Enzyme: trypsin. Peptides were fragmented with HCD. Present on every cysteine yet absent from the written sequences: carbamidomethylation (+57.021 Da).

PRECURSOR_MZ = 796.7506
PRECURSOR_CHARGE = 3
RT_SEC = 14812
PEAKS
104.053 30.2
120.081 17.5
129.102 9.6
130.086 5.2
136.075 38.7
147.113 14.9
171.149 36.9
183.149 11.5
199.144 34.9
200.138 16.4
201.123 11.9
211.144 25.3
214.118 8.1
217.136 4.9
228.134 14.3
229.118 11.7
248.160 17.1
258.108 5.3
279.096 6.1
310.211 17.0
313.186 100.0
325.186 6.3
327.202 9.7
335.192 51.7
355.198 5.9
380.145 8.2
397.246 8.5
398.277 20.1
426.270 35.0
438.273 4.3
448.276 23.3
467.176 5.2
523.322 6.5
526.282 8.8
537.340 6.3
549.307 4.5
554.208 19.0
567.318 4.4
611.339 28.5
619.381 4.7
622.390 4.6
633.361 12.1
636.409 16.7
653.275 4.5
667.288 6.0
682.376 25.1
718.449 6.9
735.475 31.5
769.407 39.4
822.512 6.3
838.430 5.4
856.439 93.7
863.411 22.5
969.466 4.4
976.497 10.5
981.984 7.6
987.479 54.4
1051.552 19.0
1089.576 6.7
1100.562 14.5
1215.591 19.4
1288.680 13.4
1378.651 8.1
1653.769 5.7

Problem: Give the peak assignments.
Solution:
147.11	y1
248.16	y2
335.19	y3
448.28	y4
611.34	y5
682.38	y6
769.41	y7
856.44	y8
987.48	y9
1100.56	y10
1215.59	y11
1378.65	y12
1653.77	y15
981.98	y18^2+
199.14	b2
313.19	b3
426.27	b4
523.32	b5
636.41	b6
735.48	b7
822.51	b8
1288.68	b12
129.10	y1-H2O
130.09	y1-NH3
838.43	y8-H2O
969.47	y9-H2O
619.38	b6-NH3
718.45	b7-NH3
171.15	a2
398.28	a4
183.15	internal-LP-CO
200.14	internal-NL-CO
201.12	internal-LS
211.14	internal-LP
214.12	internal-VN
228.13	internal-NL
229.12	internal-DL
279.10	internal-YD
310.21	internal-PLV
325.19	internal-NLP
327.20	internal-VNL
380.15	internal-TYD
397.25	internal-PLVS
438.27	internal-NLPL
467.18	internal-STYD
104.05	Imm-M
136.08	Imm-Y

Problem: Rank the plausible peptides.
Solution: VVNLPLVSSTYDLMSSAYLSTK
Match confidence: very strong, 99%
Also possible: n/a

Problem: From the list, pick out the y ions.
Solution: y1, y2, y3, y4, y5, y6, y7, y8, y9, y10, y11, y12, y15 and y18.

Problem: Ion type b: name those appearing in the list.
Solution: b2, b3, b4, b5, b6, b7, b8 and b12.

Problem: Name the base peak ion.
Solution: m/z 313.186 is b3: the first 3 residues (VVN), charge 1+.

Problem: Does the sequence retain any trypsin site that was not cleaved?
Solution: Zero missed sites.